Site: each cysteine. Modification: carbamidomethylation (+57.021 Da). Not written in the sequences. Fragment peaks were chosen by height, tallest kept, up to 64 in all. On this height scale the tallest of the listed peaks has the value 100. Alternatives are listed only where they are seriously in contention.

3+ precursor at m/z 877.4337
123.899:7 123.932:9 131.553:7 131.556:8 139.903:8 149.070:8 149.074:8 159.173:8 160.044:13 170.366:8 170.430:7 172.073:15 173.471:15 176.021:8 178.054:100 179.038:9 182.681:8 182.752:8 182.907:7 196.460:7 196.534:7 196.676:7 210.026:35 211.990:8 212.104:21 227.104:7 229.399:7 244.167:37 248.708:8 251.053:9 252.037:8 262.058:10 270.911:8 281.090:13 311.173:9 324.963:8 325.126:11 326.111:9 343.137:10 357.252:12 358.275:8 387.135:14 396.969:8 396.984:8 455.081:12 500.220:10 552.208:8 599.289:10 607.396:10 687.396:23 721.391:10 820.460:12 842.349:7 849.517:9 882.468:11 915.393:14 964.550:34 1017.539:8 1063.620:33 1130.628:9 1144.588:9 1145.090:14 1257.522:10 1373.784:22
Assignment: GNGNPECIVNSDPNVVDLEHILPK
Certainty: 90%
Mods: only the fixed ones; Molecular formula: C112H180N32O39S; Theoretical neutral mass: 2629.2806 Da; Share of listed intensity explained: 38%; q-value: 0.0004; Species: Kuenenia stuttgartiensis; Measured neutral mass: 2629.279 Da; Order taken from the database: G1-N2, G3-N4, P5-I8, V9-D12, P13-V15, L18-E19, H20-I21, P23-K24
Annotated peaks:
172.073 → b2
244.167 → y2
311.173 → internal-PNV
325.126 → b4-H2O
326.111 → b4-NH3
343.137 → b4
357.252 → y3
387.135 → internal-PEC
500.220 → internal-PECI
552.208 → b6-NH3
599.289 → internal-PECIV
607.396 → y5
687.396 → y12(2+)
842.349 → b8
849.517 → y7
964.550 → y8
1063.620 → y9
1144.588 → y20(2+)
1145.090 → y20(2+) iso1
1257.522 → b12
1373.784 → y12

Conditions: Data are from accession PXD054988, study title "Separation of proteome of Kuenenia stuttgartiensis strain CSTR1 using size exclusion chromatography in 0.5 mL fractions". This sample is of Candidatus Kuenenia stuttgartensis origin. Sample details: run type: fraction series; strain: CSTR1; material: cell extract; extract: size exclusion fraction F18 (0.5 mL); fraction: F18. Peptides were generated by digestion with trypsin. Tandem mass spectra were obtained on Orbitrap Fusion by means of HCD fragmentation.